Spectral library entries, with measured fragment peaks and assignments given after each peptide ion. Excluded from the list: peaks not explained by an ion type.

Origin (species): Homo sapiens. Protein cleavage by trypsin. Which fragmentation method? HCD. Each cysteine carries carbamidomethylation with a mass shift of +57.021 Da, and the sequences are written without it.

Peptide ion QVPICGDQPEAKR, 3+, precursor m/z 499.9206
175.119 ... 97 (y(1))
183.149 ... 81 (internal PI-28)
200.139 ... 100 (a(2))
210.124 ... 14 (b(2)-18)
211.144 ... 25 (internal PI)
228.134 ... 23 (b(2))
300.677 ... 19 (y(5)^2)
333.086 ... 17 (internal CGD)
424.212 ... 22 (y(11)^3)
522.232 ... 10 (y(9)-17^2)
530.745 ... 47 (y(9)^2)
543.223 ... 18 (internal PICGD)
587.287 ... 18 (y(10)^2)
600.346 ... 66 (y(5))
635.813 ... 52 (y(11)^2)
711.376 ... 19 (y(6)-17)
728.404 ... 21 (y(6))
752.339 ... 6 (b(7)-18)
843.433 ... 9 (y(7))
882.443 ... 15 (y(8)-18)
900.452 ... 30 (y(8))
1043.460 ... 6 (y(9)-17)
1060.483 ... 71 (y(9))
1173.568 ... 10 (y(10))
Certainty: 99%

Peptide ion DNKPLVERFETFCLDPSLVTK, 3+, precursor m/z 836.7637
120.081 ... 11 (F immonium)
129.102 ... 100 (y(1)-18)
147.113 ... 10 (y(1))
248.160 ... 17 (y(2))
298.176 ... 5 (internal PSL)
340.161 ... 4 (b(3)-18)
341.145 ... 6 (b(3)-17)
347.229 ... 7 (y(3))
389.149 ... 3 (internal CLD)
397.244 ... 4 (internal PSLV)
455.225 ... 2 (b(4))
460.313 ... 2 (y(4))
498.293 ... 2 (internal PSLVT)
547.345 ... 1 (y(5))
595.356 ... 1 (internal PLVER)
626.386 ... 2 (y(6)-18)
644.398 ... 37 (y(6))
759.424 ... 5 (y(7))
872.513 ... 3 (y(8))
921.460 ... 3 (y(15)^2)
932.949 ... 6 (b(15)^2)
970.993 ... 3 (y(16)^2)
1032.539 ... 4 (y(9))
1076.062 ... 42 (y(18)^2)
1280.645 ... 2 (y(11))
Certainty: 99%

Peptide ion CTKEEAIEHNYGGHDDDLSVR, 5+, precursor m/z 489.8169
110.070 ... 100 (H immonium)
133.042 ... 14 (a(1))
136.075 ... 39 (Y immonium)
175.118 ... 39 (y(1))
249.097 ... 7 (internal EH-18)
252.107 ... 9 (internal HN)
262.083 ... 6 (b(2))
267.107 ... 8 (internal EH)
274.185 ... 17 (y(2))
361.217 ... 62 (y(3))
380.190 ... 4 (internal IEH)
474.301 ... 28 (y(4))
478.722 ... 13 (y(8)^2)
495.552 ... 20 (y(13)^3)
502.192 ... 9 (b(4)-17)
535.743 ... 20 (y(10)^2)
576.260 ... 14 (y(15)^3)
589.325 ... 17 (y(5))
599.940 ... 10 (y(16)^3)
617.275 ... 16 (y(11)^2)
657.925 ... 18 (b(17)^3)
674.294 ... 20 (y(12)^2)
704.353 ... 21 (y(6))
719.296 ... 10 (b(6))
742.823 ... 13 (y(13)^2)
798.336 ... 6 (y(14)-18^2)
807.342 ... 6 (y(14)^2)
819.378 ... 32 (y(7))
943.413 ... 2 (b(8)-18)
956.441 ... 3 (y(8))
961.427 ... 4 (b(8))
1013.458 ... 4 (y(9))
1070.477 ... 8 (y(10))
1233.541 ... 3 (y(11))
1347.590 ... 2 (y(12))
Certainty: 99%

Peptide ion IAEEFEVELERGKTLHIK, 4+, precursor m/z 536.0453
120.081 ... 100 (F immonium)
129.102 ... 26 (y(1)-18)
147.113 ... 22 (y(1))
157.133 ... 62 (a(2))
173.092 ... 62 (internal AE-28)
185.128 ... 47 (b(2))
201.087 ... 63 (internal AE)
231.097 ... 19 (internal EE-28)
249.123 ... 20 (internal EF-28)
259.092 ... 20 (internal EE)
260.197 ... 22 (y(2))
277.118 ... 30 (internal EF)
314.171 ... 9 (b(3))
330.129 ... 22 (internal AEE)
388.150 ... 14 (internal EEF-18)
397.255 ... 13 (y(3))
406.160 ... 8 (internal EEF)
443.212 ... 11 (b(4))
476.807 ... 6 (y(8)^2)
477.197 ... 7 (internal AEEF)
541.326 ... 11 (y(9)^2)
597.869 ... 40 (y(10)^2)
662.390 ... 79 (y(11)^2)
711.924 ... 80 (y(12)^2)
776.446 ... 52 (y(13)^2)
841.459 ... 12 (y(14)-17^2)
849.981 ... 56 (y(14)^2)
905.495 ... 10 (y(15)-18^2)
905.996 ... 13 (y(15)-17^2)
914.500 ... 41 (y(15)^2)
Certainty: 99%